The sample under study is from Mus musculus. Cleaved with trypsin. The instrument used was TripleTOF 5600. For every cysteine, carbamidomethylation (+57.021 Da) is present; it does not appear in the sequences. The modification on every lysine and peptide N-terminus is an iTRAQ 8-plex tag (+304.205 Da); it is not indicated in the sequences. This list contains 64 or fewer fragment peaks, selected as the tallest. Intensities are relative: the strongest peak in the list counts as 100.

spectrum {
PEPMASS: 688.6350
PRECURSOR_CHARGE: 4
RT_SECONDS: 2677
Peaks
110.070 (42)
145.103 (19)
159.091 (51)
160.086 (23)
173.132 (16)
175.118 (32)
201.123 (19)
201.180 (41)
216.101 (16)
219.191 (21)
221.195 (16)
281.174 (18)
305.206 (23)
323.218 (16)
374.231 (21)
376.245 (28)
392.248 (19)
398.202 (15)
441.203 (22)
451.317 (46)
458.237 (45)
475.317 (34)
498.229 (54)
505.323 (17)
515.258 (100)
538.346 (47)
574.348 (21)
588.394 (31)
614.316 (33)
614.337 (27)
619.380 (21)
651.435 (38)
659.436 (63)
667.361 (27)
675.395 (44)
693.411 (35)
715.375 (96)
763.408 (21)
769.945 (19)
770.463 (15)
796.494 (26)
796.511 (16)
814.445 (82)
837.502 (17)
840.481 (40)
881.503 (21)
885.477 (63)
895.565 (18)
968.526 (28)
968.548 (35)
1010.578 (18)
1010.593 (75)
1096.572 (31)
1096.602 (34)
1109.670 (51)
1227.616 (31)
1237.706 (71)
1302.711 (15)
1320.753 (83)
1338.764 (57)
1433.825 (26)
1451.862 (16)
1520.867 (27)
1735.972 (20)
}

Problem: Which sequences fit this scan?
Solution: AVLAHVDVQTLSSQLAVTVGPGER
Reliability: 99%

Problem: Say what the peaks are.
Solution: 110.07 is H immonium | 175.12 is y1 | 201.12 is int(LS) | 376.25 is b1 | 441.20 is y4-NH3 | 458.24 is y4 | 475.32 is b2 | 498.23 is y5-NH3 | 515.26 is y5 | 588.39 is b3 | 614.32 is y6 | 659.44 is b4 | 715.38 is y7 | 769.95 is b12++ | 796.49 is b5 | 814.45 is y8 | 885.48 is y9 | 895.57 is b6 | 1010.58 is b17-NH3++ | 1010.59 is b7 | 1109.67 is b8 | 1237.71 is b9 | 1320.75 is b10-H2O | 1338.76 is b10 | 1433.83 is b11-H2O | 1451.86 is b11 | 1520.87 is b12-H2O | 1735.97 is b14-H2O

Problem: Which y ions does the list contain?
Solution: y1, y4, y5, y6, y7, y8 and y9.

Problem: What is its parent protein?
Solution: Immunoglobulin superfamily member 8 (Igsf8, Q8R366), residues 289 to 312.

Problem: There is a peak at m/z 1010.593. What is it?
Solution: m/z 1010.593 is due to b7, that is, the first 7 residues (AVLAHVD), charge 1+.